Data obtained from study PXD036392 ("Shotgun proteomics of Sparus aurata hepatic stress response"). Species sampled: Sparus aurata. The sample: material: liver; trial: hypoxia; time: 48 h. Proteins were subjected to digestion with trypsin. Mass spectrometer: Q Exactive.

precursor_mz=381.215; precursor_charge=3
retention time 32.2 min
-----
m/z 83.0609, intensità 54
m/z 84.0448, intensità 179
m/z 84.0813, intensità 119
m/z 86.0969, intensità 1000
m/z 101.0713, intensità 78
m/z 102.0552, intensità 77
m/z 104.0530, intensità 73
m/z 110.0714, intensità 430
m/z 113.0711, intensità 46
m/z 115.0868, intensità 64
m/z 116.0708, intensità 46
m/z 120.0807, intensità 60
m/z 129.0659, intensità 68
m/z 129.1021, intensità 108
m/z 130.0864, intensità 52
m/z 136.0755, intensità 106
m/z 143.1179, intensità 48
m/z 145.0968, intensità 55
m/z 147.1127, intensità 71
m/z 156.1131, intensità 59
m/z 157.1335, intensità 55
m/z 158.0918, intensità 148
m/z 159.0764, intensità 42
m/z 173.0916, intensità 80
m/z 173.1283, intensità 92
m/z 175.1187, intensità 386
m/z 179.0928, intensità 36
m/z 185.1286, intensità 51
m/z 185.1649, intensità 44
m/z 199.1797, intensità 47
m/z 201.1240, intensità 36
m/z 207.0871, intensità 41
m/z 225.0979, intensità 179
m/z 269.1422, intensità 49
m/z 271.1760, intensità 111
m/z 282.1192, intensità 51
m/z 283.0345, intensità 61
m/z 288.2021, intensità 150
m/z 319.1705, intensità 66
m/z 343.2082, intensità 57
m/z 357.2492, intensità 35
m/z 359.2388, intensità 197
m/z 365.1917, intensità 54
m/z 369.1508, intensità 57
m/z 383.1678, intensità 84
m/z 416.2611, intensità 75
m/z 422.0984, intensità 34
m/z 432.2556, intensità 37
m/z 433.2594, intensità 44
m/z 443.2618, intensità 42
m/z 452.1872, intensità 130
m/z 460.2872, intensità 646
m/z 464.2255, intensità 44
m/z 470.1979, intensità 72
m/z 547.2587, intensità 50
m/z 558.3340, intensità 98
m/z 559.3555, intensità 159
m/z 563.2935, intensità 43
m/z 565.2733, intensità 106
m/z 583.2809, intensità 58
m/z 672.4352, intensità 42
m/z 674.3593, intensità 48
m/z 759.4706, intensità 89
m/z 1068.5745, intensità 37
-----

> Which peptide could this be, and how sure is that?
TGSHSLVTALR [0.99]

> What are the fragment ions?
86.0969 [imm. L/I] | 460.2872 [y4] | 110.0714 [imm. H] | 175.1187 [y1] | 359.2388 [y3] | 225.0979 [internal SH] | 559.3555 [y5] | 288.2021 [y2] | 158.0918 [y1-NH3] | 452.1872 [b5-H2O] | 271.1760 [y2-NH3] | 565.2733 [b6-H2O] | 173.1283 [internal SL-CO] | 759.4706 [y7] | 383.1678 [b4] | 173.0916 [internal TA] | 470.1979 [b5] | 583.2809 [b6] | 369.1508 [internal GSHS] | 157.1335 [internal AL-CO] | 145.0968 [internal TA-CO] | 282.1192 [internal GSH] | 185.1286 [internal AL] | 443.2618 [y4-NH3] | 159.0764 [b2] | 672.4352 [y6] | 207.0871 [internal SH-H2O] | 201.1240 [internal SL]

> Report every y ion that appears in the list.
y1, y2, y3, y4, y5, y6 and y7.

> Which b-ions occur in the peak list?
b2, b4, b5 and b6.